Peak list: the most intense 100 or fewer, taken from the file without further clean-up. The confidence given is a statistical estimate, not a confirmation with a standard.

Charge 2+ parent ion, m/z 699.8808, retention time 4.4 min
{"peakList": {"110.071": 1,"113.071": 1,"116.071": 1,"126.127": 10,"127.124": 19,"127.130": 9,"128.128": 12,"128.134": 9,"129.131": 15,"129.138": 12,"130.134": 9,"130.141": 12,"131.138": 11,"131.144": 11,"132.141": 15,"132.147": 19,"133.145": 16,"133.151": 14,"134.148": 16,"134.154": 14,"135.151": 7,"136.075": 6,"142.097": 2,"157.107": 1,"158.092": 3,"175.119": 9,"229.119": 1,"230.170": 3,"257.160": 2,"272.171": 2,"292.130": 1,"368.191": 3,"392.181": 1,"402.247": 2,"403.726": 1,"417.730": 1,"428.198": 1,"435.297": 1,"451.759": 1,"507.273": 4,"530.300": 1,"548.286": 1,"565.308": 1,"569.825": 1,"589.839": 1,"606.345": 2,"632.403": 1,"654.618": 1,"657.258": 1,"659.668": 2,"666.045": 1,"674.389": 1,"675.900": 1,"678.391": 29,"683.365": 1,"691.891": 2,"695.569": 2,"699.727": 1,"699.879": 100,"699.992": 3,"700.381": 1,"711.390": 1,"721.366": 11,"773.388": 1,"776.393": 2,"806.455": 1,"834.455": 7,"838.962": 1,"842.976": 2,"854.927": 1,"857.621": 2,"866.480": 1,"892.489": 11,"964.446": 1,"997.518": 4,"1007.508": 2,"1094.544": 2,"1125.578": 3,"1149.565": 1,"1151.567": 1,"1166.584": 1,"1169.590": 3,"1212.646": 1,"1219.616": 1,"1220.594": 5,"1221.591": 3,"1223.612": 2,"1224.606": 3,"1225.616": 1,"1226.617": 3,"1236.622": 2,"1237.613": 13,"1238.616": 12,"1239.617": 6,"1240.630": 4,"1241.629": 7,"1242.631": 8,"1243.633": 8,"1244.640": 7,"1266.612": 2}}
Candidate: [+304.2071]-SDVDLYQVR
Reliability: 99%
Calculated mass: 1397.7475 Da
Precursor mass error: -0.3 ppm
Matched intensity: 74%
Protein match: 26S proteasome non-ATPase regulatory subunit 9 (PSMD9, O00233)
Residues: 65-73
Taxon: Homo sapiens
What each peak is: y1 (175.119), y3 (402.247), y4 (565.308), y5 (678.391), y7 (892.489), y8 (1007.508), b2 (507.273), b3 (606.345), b4 (721.366), b5 (834.455), b6 (997.518), b7 (1125.578), y1-H2O (157.107), y1-NH3 (158.092), y2-NH3 (257.160), y4-NH3 (548.286), y6-NH3 (776.393), a5 (806.455), prec^2 (699.879), internal DL (229.119), internal YQ (292.130), internal DLY (392.181), imm. Y (136.075), reporter (126.127), reporter (127.124), reporter (127.130), reporter (128.128), reporter (128.134), reporter (129.131), reporter (129.138), reporter (130.134), reporter (130.141), reporter (131.138), reporter (131.144), reporter (132.141), reporter (132.147), reporter (133.145), reporter (133.151), reporter (134.148), reporter (134.154), reporter (135.151), prec^2 isotope (700.381)

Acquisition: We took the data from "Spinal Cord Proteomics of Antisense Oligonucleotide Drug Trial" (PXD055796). This one is from Homo sapiens. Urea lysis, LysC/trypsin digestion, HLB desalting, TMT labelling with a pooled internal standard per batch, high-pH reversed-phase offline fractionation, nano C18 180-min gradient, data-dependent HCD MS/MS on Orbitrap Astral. Experimental condition: run type: fraction series; material: spinal cord tissue; extract: high-pH reversed-phase peptide fraction; fraction: 54. Protein cleavage by trypsin. Instrument = Orbitrap Astral; fragmentation = HCD.